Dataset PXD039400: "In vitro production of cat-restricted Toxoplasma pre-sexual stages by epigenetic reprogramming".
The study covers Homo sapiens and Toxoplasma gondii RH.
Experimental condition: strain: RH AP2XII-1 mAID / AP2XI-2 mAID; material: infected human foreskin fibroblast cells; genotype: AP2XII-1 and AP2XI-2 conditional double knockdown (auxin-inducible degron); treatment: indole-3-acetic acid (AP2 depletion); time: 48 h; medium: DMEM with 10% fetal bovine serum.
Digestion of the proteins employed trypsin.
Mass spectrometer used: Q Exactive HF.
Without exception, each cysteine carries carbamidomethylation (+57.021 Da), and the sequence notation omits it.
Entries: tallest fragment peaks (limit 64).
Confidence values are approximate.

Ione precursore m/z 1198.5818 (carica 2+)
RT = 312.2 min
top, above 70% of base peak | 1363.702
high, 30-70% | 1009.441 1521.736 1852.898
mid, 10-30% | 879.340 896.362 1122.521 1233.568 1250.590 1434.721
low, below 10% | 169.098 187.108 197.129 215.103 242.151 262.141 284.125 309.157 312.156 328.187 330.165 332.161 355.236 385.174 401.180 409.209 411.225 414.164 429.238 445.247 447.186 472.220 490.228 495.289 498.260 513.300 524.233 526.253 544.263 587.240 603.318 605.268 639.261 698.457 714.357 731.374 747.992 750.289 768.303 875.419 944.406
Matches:
1) DVLTDPAYSALQLLQEDDFDK: 99%
Formula: C106H162N24O39
Monoisotopic mass: 2395.1431 Da
Error: +2.5 ppm
Share of listed intensity explained: 72%
Backbone bonds with an ion: 15 of 20
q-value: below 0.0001
Species: Toxoplasma gondii
Residues the ladder does not order: D1-V2, P6-Y8, A10-L11, D20-K21
Fragment assignments: 1852.90 y16 | 1521.74 y13 | 1009.44 y8 | 1122.52 y9 | 896.36 y7 | 1434.72 y12 | 1250.59 y10 | 879.34 y7-NH3 | 1233.57 y10-NH3 | 768.30 y6 | 639.26 y5 | 215.10 b2 | 875.42 b8 | 750.29 y6-H2O | 524.23 y4 | 603.32 int(PAYSAL) | 187.11 a2 | 328.19 b3 | 526.25 b5-H2O | 312.16 int(LTD-H2O) | 330.17 int(LTD) | 409.21 y3 | 447.19 int(DPAY) | 544.26 b5 | 490.23 int(PAYSA) | 429.24 b4 | 411.23 b4-H2O | 332.16 int(PAY) | 284.13 int(DPA) | 355.24 int(LQL) | 169.10 int(PA) | 385.17 int(TDPA) | 242.15 int(LQ) | 262.14 y2